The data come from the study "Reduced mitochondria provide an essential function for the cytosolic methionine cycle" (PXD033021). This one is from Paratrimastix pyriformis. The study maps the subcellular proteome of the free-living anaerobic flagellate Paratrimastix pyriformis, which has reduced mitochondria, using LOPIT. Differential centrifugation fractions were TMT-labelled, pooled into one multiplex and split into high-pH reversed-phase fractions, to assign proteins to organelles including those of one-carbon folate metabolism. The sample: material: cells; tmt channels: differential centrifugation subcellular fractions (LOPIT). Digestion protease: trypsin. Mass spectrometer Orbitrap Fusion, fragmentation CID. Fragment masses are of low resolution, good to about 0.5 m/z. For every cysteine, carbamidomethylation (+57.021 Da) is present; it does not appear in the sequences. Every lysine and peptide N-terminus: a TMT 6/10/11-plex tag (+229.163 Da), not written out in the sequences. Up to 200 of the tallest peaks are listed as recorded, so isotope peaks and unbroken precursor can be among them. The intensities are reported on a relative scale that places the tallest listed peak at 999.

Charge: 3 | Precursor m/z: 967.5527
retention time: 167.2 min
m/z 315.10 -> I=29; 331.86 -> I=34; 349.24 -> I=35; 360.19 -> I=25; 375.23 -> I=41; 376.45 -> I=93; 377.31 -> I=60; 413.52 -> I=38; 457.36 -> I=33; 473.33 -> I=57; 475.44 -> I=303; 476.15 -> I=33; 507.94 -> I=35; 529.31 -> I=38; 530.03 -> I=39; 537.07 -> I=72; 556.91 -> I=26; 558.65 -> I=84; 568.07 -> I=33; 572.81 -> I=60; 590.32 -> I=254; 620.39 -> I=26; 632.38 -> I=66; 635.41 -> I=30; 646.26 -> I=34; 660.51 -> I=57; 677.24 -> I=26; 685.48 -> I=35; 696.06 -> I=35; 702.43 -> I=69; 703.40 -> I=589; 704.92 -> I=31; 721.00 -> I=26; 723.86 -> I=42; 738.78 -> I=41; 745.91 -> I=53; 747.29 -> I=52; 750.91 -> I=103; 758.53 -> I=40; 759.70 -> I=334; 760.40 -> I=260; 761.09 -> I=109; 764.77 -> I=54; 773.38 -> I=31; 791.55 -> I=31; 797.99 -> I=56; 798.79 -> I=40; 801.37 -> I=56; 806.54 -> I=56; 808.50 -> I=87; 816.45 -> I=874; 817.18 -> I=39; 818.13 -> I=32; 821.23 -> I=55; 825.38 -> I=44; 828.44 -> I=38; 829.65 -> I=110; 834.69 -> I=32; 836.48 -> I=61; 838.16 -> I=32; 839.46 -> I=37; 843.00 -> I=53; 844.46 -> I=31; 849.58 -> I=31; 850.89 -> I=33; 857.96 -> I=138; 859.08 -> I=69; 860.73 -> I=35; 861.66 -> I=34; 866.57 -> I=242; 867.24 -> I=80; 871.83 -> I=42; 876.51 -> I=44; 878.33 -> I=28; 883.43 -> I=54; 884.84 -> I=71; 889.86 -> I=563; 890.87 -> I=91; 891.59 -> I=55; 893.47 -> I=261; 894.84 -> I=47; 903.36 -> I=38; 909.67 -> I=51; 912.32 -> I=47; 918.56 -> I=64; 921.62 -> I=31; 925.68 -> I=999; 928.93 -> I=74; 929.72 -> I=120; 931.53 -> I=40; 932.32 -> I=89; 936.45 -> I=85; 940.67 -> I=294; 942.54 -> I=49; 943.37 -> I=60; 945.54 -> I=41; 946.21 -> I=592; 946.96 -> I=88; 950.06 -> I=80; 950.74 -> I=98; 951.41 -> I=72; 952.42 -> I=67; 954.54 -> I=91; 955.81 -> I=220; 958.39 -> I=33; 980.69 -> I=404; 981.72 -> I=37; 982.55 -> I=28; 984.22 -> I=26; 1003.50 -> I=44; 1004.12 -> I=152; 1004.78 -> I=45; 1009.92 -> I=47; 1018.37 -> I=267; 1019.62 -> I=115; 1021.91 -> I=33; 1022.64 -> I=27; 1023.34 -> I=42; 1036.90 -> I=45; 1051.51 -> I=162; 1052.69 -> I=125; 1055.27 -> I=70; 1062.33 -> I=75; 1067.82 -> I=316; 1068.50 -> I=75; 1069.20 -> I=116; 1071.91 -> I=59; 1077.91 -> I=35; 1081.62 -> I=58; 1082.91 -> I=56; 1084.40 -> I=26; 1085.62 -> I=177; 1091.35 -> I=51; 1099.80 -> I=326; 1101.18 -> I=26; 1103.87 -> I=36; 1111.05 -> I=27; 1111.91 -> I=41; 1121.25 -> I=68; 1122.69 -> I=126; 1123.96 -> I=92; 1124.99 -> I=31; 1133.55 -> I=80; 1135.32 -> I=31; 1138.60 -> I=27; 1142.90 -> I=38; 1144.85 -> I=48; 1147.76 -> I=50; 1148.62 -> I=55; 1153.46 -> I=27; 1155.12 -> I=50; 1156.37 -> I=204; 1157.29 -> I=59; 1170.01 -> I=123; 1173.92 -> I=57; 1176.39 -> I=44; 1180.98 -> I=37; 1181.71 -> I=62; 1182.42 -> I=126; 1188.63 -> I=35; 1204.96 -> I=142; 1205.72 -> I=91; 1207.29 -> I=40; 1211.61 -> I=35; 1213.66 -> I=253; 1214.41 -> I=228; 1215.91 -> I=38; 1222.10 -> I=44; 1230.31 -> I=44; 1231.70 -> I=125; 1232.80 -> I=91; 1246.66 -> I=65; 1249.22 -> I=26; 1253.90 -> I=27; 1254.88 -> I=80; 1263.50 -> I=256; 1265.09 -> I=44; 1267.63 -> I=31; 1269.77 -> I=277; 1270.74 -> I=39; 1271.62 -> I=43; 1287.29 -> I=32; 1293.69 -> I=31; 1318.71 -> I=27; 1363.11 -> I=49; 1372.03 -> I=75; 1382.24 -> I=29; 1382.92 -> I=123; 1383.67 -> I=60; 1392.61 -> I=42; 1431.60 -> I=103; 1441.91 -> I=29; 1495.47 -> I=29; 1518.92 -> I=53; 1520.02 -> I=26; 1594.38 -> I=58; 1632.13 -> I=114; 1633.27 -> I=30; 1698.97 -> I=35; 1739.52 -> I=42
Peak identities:
| m/z | ion |
|---|---|
| 376.45 | y1 +K |
| 475.44 | y2 +V |
| 590.32 | y3 +D |
| 703.40 | y4 +L |
| 866.57 | y5 +Y |
| 980.69 | y6 +N |
| 1051.51 | y7 +A |
| 1122.69 | y8 +A |
| 1269.77 | y9 +M(ox) |
| 1382.92 | y10 +I |
| 1144.85 | b6 |
| 1518.92 | b9 +FNL |
| 759.70 | b9^2+ |
| 1632.13 | b10 +I |
| 816.45 | b10^2+ |
| 889.86 | b11^2+ +M(ox) |
| 925.68 | b12^2+ +A |
| 1018.37 | b14^2+ +AN |
| 1099.80 | b15^2+ +Y |
| 1156.37 | b16^2+ +L |
| 1213.66 | b17^2+ +D |
| 1263.50 | b18^2+ +V |
| 750.91 | b9-18^2+ |
| 1204.96 | b17-18^2+ |
| 981.72 | y6 13C |
| 1052.69 | y7 13C |
| 1270.74 | y9 13C |
| 1520.02 | b9 13C |
| 1633.27 | b10 13C |
Rank 1: VDKETLFNLIM(ox)AANYLDVK
Confidence in the match: confident, 99%
Other candidates: none
Modifications: oxidation on M11
Formula: C124[13C]12H221N26[15N]3O37S
Calculated mass: 2899.6338 Da
Precursor mass error: +0.9 ppm
Matched intensity: 40%
Organism: Paratrimastix pyriformis
Precursor neutral mass: 2899.636 Da
Residues the ladder does not order: V1-L6, F7-L9